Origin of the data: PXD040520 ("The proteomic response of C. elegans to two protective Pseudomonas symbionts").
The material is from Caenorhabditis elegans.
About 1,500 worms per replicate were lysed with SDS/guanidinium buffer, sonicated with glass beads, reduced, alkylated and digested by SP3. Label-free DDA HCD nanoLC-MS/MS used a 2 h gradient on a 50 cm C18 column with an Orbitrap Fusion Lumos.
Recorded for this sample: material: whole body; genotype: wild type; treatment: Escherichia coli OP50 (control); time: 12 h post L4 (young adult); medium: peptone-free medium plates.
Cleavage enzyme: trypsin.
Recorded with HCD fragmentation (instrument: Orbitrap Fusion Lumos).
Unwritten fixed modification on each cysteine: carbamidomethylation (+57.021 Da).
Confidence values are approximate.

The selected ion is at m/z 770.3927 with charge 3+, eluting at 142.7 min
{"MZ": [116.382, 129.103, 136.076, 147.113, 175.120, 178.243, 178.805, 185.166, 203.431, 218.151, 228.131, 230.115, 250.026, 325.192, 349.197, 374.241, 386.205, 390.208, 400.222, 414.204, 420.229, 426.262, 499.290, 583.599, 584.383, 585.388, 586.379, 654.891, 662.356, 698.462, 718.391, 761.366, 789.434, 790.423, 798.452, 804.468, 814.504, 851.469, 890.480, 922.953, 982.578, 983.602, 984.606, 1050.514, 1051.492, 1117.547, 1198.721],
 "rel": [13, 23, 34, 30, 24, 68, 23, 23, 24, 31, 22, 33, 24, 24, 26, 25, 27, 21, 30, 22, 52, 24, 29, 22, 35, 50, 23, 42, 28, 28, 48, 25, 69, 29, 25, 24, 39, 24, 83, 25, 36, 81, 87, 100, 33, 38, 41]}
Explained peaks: 147.113: y(1), 218.151: y(2), 349.197: y(3), 420.229: y(4), 718.391: y(7), 789.434: y(8), 890.480: y(9), 1050.514: y(10), 400.222: b(4), 499.290: b(5), 662.356: b(6), 129.103: y(1)-H2O, 386.205: internal-SQAV, 136.076: immonium Y
Candidate peptides:
- ISQAVYLALDNACTAAQVAMAK, secure
Modified residues: only the fixed ones
Precursor error: +0.3 ppm
Protein match: Acetyl-CoA carboxylase (pod-2, H2L0M0)
Position in protein: 1316-1337
Precursor neutral mass: 2308.156 Da